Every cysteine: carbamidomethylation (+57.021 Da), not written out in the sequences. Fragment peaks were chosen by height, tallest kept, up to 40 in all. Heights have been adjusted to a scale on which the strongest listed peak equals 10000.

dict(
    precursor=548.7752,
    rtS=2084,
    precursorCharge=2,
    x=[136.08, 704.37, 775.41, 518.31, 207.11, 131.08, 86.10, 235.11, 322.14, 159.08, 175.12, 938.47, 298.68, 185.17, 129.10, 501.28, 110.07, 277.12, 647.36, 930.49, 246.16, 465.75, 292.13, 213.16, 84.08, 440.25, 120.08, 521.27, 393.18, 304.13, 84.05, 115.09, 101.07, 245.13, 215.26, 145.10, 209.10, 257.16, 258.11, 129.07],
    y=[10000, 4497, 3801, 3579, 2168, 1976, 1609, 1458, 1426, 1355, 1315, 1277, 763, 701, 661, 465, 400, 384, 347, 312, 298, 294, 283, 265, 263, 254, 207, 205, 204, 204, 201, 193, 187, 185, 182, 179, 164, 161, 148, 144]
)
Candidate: SAYAGEPFVR (confidence 0.99)
Formula: C50H73N13O15 | Calculated mass: 1095.5349 Da | Precursor mass error: +0.9 ppm | Intensity explained: 83% | Bonds covered: 6 of 9 | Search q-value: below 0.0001 | From protein: N-acetyl-gamma-glutamyl-phosphate reductase (argC, Q0RFA6) | Protein positions: 255-264 | Species: Frankia alni | Residues whose order the peaks leave open: S1-A2, P7-V9
Identified fragments: 84.05 imm(E-H2O); 101.07 internal-AG-CO; 120.08 imm(F); 129.07 internal-AG; 131.08 a2; 136.08 imm(Y); 159.08 b2; 175.12 y1; 207.11 internal-AY-CO; 235.11 internal-AY; 245.13 internal-PF; 257.16 y2-NH3; 258.11 internal-AGE; 292.13 internal-YAG; 304.13 b3-H2O; 322.14 b3; 393.18 b4; 501.28 y4-NH3; 518.31 y4; 647.36 y5; 704.37 y6; 775.41 y7; 938.47 y8

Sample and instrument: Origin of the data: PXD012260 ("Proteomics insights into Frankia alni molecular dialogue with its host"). This sample is of Frankia alni ACN14a origin. Recorded for this sample: strain: ACN14a. The digesting enzyme was trypsin. Analysis was carried out on Q Exactive.